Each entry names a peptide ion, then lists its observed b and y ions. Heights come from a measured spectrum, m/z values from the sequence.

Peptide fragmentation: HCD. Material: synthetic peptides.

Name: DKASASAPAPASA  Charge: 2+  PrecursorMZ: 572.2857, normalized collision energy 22
177.0870; 40 "y2" / 244.1292; 3 "b2" / 315.1663; 2 "b3" / 345.1768; 100 "y4" / 400.2009; 4 "b9^2" / 402.1983; 5 "b4" / 416.2140; 3 "y5" / 448.7273; 18 "b10^2" / 473.2354; 11 "b5" / 484.2458; 25 "b11^2"
513.2667; 40 "y6" / 527.7618; 41 "b12^2" / 560.2675; 13 "b6" / 584.3038; 14 "y7" / 631.3046; 34 "b7" / 671.3359; 6 "y8" / 728.3574; 3 "b8" / 742.3730; 3 "y9" / 799.3945; 89 "b9" / 829.4050; 1 "y10"
900.4421; 3 "y11" / 967.4843; 34 "b11"

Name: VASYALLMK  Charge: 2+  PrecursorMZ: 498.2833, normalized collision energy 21
147.1128; 3 "y1" / 171.1128; 47 "b2" / 258.1448; 7 "b3" / 278.1533; 3 "y2" / 391.2374; 3 "y3" / 413.2306; 5 "y7^2" / 448.7491; 2 "y8^2" / 504.3214; 4 "y4" / 575.3585; 12 "y5" / 738.4219; 11 "y6"
825.4539; 100 "y7" / 896.4910; 28 "y8"

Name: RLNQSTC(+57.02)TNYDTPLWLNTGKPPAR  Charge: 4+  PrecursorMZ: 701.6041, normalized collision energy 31
175.1190; 7 "y1" / 256.6506; 3 "b4^2" / 270.1924; 4 "b2" / 300.1666; 8 "b5^2" / 343.2088; 5 "y3" / 384.2354; 11 "b3" / 420.7379; 5 "y8^2" / 440.2616; 100 "y4" / 450.5945; 16 "y12^3" / 477.2800; 7 "y9^2"
512.2939; 27 "b4" / 568.3566; 7 "y5" / 570.3196; 28 "y10^2" / 599.3260; 21 "b5" / 619.7828; 8 "b10^2" / 625.3780; 18 "y6" / 626.8617; 15 "y11^2" / 675.3881; 87 "y12^2" / 700.3737; 46 "b6" / 725.9119; 31 "y13^2"
726.4257; 42 "y7" / 727.8201; 2 "b12^2" / 783.4254; 31 "y14^2" / 840.4686; 38 "y8" / 853.4200; 2 "b22^3" / 860.4043; 24 "b7" / 864.9570; 15 "y15^2" / 921.9785; 5 "y16^2" / 953.5527; 34 "y9" / 961.4520; 16 "b8"
972.5023; 5 "y17^2" / 1075.4949; 25 "b9" / 1139.6320; 22 "y10" / 1238.5582; 2 "b10" / 1349.7688; 13 "y12" / 1353.5852; 3 "b11" / 1450.8165; 2 "y13" / 1454.6328; 2 "b12"

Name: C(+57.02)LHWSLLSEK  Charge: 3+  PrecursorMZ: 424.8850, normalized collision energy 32
147.1128; 53 "y1" / 206.0941; 1 "b3^2" / 238.6394; 5 "y4^2" / 274.1220; 4 "b2" / 276.1554; 22 "y2" / 299.1338; 4 "b4^2" / 342.6497; 7 "b5^2" / 363.1874; 100 "y3" / 399.1918; 1 "b6^2" / 411.1809; 65 "b3"
476.2715; 66 "y4" / 500.2665; 10 "y8^2" / 556.8086; 2 "y9^2" / 589.3555; 17 "y5" / 597.2602; 11 "b4" / 676.3876; 15 "y6" / 684.2922; 28 "b5" / 797.3763; 8 "b6" / 862.4669; 9 "y7"

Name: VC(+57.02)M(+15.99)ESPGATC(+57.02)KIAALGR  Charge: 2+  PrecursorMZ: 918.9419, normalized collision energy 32
175.1190; 6 "y1" / 232.1404; 8 "y2" / 260.1064; 17 "b2" / 345.2245; 8 "y3" / 407.1418; 6 "b3" / 416.2616; 8 "y4" / 487.2987; 16 "y5" / 495.2817; 1 "y9^2" / 536.1843; 5 "b4" / 559.3110; 2 "y11^2"
600.3828; 9 "y6" / 607.8373; 25 "y12^2" / 623.2164; 3 "b5" / 651.3533; 15 "y13^2" / 715.8746; 2 "y14^2" / 728.4777; 4 "y7" / 789.3923; 7 "y15^2" / 869.4077; 10 "y16^2" / 888.5084; 8 "y8" / 949.3754; 2 "b9"
989.5561; 14 "y9" / 1060.5931; 6 "y10" / 1117.6146; 11 "y11" / 1214.6674; 100 "y12" / 1301.6995; 26 "y13" / 1350.5851; 2 "b12" / 1430.7421; 13 "y14" / 1577.7775; 3 "y15"

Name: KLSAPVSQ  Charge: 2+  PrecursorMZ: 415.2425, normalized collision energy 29
147.0764; 74 "y1" / 234.1084; 100 "y2" / 242.1863; 4 "b2" / 249.1577; 3 "b5^2" / 329.2183; 5 "b3" / 342.2080; 2 "b7^2" / 400.2554; 32 "b4" / 430.2296; 14 "y4" / 497.3082; 13 "b5" / 501.2667; 2 "y5"
596.3766; 55 "b6" / 683.4086; 22 "b7"

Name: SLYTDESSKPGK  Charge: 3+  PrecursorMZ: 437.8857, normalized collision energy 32
147.1128; 13 "y1" / 201.1234; 43 "b2" / 204.1343; 15 "y2" / 301.1870; 100 "y3" / 364.1867; 1 "b3" / 366.6980; 6 "y7^2" / 424.2114; 15 "y8^2" / 429.2820; 14 "y4" / 474.7353; 31 "y9^2" / 516.3140; 23 "y5"
556.2669; 18 "y10^2" / 603.3461; 59 "y6" / 732.3887; 47 "y7" / 847.4156; 78 "y8" / 948.4633; 36 "y9"

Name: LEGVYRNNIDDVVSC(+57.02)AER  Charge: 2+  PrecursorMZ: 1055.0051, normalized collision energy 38
175.1190; 97 "y1" / 243.1339; 37 "b2" / 300.1554; 38 "b3" / 399.2238; 9 "b4" / 622.2614; 32 "y5" / 645.3097; 26 "b11^2" / 718.3882; 9 "b6" / 721.3298; 15 "y6" / 820.3982; 100 "y7" / 832.4312; 8 "b7"
933.9418; 69 "y16^2" / 935.4251; 82 "y8" / 946.4741; 8 "b8" / 1050.4520; 41 "y9" / 1059.5582; 9 "b9" / 1163.5361; 13 "y10" / 1174.5851; 56 "b10" / 1289.6121; 74 "b11" / 1391.6219; 11 "y12" / 1487.7489; 8 "b13"

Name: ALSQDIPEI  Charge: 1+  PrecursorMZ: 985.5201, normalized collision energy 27
185.1284; 7 "b2" / 272.1605; 5 "b3" / 358.1973; 70 "y3" / 400.2191; 6 "b4" / 471.2813; 10 "y4" / 515.2460; 100 "b5" / 628.3301; 48 "b6" / 854.4254; 3 "b8"

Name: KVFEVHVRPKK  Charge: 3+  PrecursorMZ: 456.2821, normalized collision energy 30
147.1128; 10 "y1" / 228.1707; 4 "b2" / 370.7081; 5 "b6^2" / 372.2605; 7 "y3" / 382.7481; 16 "y6^2" / 432.2823; 23 "y7^2" / 496.8036; 16 "y8^2" / 504.2816; 4 "b4" / 528.3616; 10 "y4" / 546.8193; 4 "b9^2"
570.3378; 100 "y9^2" / 610.8668; 22 "b10^2" / 619.8720; 87 "y10^2" / 627.4301; 20 "y5" / 764.4890; 20 "y6" / 863.5574; 7 "y7" / 992.6000; 5 "y8"

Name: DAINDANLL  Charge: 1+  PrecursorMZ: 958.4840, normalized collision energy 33
187.0713; 84 "b2" / 245.1860; 17 "y2" / 300.1554; 99 "b3" / 414.1983; 100 "b4" / 529.2253; 68 "b5" / 600.2624; 53 "b6" / 714.3053; 17 "b7" / 827.3893; 36 "b8"